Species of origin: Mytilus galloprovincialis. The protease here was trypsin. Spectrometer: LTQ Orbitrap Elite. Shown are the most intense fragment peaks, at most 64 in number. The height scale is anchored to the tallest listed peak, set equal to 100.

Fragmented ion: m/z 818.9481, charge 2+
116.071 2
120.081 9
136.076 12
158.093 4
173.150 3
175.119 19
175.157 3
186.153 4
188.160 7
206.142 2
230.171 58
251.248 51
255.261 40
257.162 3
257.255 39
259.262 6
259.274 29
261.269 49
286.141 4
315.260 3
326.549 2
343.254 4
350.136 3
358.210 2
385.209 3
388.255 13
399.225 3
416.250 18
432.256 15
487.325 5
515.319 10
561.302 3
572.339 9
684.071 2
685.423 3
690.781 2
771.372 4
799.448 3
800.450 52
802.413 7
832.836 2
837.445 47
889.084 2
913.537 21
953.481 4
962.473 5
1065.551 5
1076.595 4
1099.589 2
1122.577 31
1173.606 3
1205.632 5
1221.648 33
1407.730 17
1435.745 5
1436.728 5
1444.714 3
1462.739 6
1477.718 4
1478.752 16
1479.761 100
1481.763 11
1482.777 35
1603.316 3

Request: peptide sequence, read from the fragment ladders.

Neutral mass 1635.882 Da (precursor m/z 818.9481, 2+).

y ladder as read from the C-terminus, with water plus a proton (19.018) as the base:
y1 175.119: +156.101 = R
y(n) 432.256: +257.137 = a gap that fits R + T (order open)
y(n) 561.302: +129.046 = E
y(n) 837.445: +276.143 = a gap that fits L/I + Y (order open)
y(n) 1065.551: +228.106 = a gap that fits D + L/I, or E + V, or M + P (order open)
y(n) 1122.577: +57.026 = G
y(n) 1221.648: +99.071 = V
Last y ion to MH+: 415.24 = W with the terminal +229.16

b ions: N-terminus first, starting mass one proton (1.007):
b1 416.250: +415.243 = W with the terminal +229.16
b2 515.319: +99.069 = V
b3 572.339: +57.020 = G
b4 685.423: +113.084 = L/I
b5 800.450: +115.027 = D
b6 913.537: +113.087 = L/I
b7 1076.595: +163.058 = Y
b8 1205.632: +129.037 = E

That gives (tmt)-WVGLDLYE[257.137 Da]R; these steps do not settle the rest. Leu and Ile weigh the same, so both are written L.

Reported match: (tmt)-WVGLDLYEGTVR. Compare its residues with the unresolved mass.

- GTV: calculated 257.138, observed 257.137
The peptide's calculated mass is 1635.882 Da.

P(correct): 0.99
Fragment matches:
tag ion 230.171
b5 800.450
y7 837.445
y11 1221.648
y10 1122.577
b6 913.537
y1 175.119
b1 416.250
y4 432.256
a1 388.255
imm Y 136.076
b2 515.319
b3 572.339
y9 1065.551
b8 1205.632
a2 487.325
internal GLD 286.141
b7 1076.595
y1-NH3 158.093
y5 561.302
y2-NH3 257.162
internal YEG 350.136
internal GLDL 399.225
internal VGLD 385.209
b4 685.423
y3-NH3 358.210